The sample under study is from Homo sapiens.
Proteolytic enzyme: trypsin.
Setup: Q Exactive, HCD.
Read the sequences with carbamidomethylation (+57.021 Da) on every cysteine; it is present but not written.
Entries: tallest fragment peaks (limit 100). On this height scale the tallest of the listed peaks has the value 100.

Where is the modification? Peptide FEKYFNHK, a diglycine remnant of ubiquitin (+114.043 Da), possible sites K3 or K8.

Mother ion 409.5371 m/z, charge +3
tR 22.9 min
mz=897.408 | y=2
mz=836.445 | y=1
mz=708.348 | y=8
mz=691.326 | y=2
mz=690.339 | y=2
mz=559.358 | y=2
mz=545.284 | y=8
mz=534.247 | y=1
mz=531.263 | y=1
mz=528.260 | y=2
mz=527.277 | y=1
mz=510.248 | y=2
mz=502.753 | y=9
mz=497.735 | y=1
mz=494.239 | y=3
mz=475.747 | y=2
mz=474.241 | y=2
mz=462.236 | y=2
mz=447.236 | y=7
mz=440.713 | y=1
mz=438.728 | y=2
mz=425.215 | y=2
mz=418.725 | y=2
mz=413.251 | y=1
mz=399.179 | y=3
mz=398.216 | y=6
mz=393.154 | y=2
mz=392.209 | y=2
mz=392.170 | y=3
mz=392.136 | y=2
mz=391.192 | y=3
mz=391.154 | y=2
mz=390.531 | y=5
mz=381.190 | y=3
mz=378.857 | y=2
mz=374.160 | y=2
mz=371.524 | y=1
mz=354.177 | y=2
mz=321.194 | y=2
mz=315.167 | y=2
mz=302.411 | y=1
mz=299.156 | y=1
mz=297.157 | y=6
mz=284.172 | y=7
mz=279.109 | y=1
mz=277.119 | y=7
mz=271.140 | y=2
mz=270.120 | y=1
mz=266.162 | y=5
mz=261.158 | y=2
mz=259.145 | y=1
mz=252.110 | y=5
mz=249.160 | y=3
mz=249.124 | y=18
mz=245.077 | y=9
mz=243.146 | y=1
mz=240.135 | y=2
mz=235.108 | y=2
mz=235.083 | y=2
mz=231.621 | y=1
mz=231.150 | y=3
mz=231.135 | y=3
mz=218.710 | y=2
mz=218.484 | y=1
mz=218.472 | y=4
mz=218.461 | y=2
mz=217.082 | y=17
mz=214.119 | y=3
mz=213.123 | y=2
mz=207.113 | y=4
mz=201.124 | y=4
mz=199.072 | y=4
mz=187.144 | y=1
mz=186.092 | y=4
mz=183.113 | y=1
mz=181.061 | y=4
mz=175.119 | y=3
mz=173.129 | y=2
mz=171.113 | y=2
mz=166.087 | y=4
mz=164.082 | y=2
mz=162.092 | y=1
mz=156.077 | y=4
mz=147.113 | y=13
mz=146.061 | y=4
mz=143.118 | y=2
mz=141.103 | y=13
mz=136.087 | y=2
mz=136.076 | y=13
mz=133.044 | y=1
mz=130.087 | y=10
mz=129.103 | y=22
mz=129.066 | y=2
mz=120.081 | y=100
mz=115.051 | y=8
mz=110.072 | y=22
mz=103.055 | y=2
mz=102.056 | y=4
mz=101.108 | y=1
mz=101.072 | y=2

There is a fit between y1 at 147.113, y4 at 545.284 and y5 at 708.348 and K3, and none between y1 at 147.113, y4 at 545.284 and y5 at 708.348 and K8. The position is K3, as in FEK(gg)YFNHK.

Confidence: 99%
Peak annotations:
147.113  y1
284.172  y2
398.216  y3
545.284  y4
708.348  y5
475.747  y6^2
277.119  b2
129.103  y1-H2O
130.087  y1-NH3
266.162  y2-H2O
381.190  y3-NH3
527.277  y4-H2O
528.260  y4-NH3
691.326  y5-NH3
531.263  y7-H2O^2
249.124  a2
252.110  int. NH
399.179  int. FNH
101.108  imm K
102.056  imm E
110.072  imm H
120.081  imm F
136.076  imm Y